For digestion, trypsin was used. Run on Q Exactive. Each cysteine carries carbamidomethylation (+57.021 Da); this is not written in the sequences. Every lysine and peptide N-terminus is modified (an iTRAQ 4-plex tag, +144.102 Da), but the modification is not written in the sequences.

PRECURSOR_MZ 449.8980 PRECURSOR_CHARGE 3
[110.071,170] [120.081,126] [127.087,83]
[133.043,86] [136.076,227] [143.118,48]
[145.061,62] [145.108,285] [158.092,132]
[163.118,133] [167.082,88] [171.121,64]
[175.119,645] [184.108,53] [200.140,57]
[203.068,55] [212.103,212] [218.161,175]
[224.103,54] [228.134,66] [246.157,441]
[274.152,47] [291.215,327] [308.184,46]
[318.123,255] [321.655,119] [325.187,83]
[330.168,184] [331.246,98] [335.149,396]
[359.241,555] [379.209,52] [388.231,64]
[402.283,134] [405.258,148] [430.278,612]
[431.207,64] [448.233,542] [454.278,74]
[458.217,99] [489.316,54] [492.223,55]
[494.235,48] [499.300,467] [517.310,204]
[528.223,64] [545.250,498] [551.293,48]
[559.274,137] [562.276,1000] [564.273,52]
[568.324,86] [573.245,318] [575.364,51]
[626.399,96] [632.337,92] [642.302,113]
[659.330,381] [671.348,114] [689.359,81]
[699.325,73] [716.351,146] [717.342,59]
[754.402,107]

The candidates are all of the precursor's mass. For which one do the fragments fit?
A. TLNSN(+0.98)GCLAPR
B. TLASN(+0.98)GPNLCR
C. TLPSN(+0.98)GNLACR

B, that is, TLASN(+0.98)GPNLCR.

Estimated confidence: confident
Marked peaks: 562.276 [y4]; 175.119 [y1]; 430.278 [b3]; 359.241 [b2]; 448.233 [y3]; 545.250 [y4-NH3]; 499.300 [b4-H2O]; 246.157 [b1]; 335.149 [y2]; 659.330 [y5]; 145.108 [tag ion]; 318.123 [y2-NH3]; 212.103 [internal PN]; 517.310 [b4]; 330.168 [y5 2+]; 218.161 [a1]; 716.351 [y6]; 402.283 [a3]; 158.092 [y1-NH3]; 321.655 [y5-NH3 2+]; 671.348 [b6-H2O]; 642.302 [y5-NH3]; 331.246 [a2]; 632.337 [b5]; 133.043 [immonium C(cam)]; 325.187 [internal PNL]; 689.359 [b6]; 699.325 [y6-NH3]; 228.134 [internal NL]; 431.207 [y3-NH3]; 200.140 [internal NL-CO]; 203.068 [internal SN(+0.98)]; 489.316 [a4]; 184.108 [internal PN-CO]